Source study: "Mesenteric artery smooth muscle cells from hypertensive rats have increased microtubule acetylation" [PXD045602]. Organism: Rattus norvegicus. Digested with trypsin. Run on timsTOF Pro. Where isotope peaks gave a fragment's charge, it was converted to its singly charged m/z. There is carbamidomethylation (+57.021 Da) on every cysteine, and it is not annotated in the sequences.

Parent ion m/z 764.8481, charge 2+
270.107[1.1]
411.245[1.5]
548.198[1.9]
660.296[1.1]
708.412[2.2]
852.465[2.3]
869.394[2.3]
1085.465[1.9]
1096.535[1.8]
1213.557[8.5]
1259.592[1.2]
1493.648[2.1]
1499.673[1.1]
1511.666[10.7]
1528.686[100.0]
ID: WEKTDSFSCNVR [fairly confident]
PTMs: only the fixed ones
Elemental formula: C65H97N19O22S
Cleavages seen: 3 of 11
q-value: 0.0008
Observed mass: 1527.682 Da
Fragment ions:
parent	1528.686
y(10)	1213.557
y(7)	869.394
y(9)	1085.465
b(5)	660.296